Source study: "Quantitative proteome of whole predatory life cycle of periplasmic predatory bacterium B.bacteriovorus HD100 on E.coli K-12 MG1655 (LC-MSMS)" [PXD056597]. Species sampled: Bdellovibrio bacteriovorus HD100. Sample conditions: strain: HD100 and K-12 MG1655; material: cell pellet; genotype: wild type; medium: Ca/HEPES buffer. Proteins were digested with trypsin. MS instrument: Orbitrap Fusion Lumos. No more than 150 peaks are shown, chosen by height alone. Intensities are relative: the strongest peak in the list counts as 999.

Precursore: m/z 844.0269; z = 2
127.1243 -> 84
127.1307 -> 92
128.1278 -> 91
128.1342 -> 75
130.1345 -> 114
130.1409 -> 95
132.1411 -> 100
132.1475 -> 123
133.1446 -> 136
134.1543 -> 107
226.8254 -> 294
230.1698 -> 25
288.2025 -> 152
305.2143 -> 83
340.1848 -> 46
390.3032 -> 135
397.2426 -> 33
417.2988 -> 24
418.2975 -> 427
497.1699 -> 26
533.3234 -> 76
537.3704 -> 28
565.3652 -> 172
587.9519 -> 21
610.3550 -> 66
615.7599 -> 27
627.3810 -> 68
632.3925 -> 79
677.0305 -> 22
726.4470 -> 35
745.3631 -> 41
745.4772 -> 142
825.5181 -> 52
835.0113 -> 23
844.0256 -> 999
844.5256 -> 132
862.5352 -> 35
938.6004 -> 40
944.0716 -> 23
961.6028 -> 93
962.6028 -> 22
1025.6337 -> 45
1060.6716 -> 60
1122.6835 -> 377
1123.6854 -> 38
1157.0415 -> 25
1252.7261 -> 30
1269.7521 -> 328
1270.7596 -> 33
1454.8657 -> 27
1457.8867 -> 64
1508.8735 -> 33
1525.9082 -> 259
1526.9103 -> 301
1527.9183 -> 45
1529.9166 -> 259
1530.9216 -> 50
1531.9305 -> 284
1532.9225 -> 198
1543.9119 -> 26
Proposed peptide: [+304.2071]-IFPSLVVPLEIR, very strong, 99%
Modified residues: a TMTpro tag on the N-terminus
Chemical formula: C75[13C]7H136N16[15N]2O19
Precursor mass error: -0.7 ppm
Backbone bonds with an ion: 8 of 11
Protein match: Phosphoenolpyruvate carboxylase (ppc, Q6MQ73)
Protein positions: 367-378
Organism: Bdellovibrio bacteriovorus
Explained peaks: 844.0256 = parent 2+; 418.2975 = b1; 1122.6835 = y10; 1269.7521 = y11; 565.3652 = b2; 288.2025 = y2; 133.1446 = tag reporter; 390.3032 = a1; 844.5256 = parent 2+ iso1; 132.1475 = tag reporter; 130.1345 = tag reporter; 134.1543 = tag reporter; 132.1411 = tag reporter; 130.1409 = tag reporter; 961.6028 = b6; 127.1307 = tag reporter; 128.1278 = tag reporter; 127.1243 = tag reporter; 305.2143 = whole tag; 128.1342 = tag reporter; 627.3810 = y5; 610.3550 = y5-NH3; 1060.6716 = b7; 825.5181 = y7; 340.1848 = int. PLE; 1025.6337 = y9; 938.6004 = y8; 1123.6854 = y10 iso1; 726.4470 = y6; 862.5352 = b5; 1270.7596 = y11 iso1; 397.2426 = int. PSLV; 1252.7261 = y11-NH3; 537.3704 = a2; 962.6028 = b6 iso1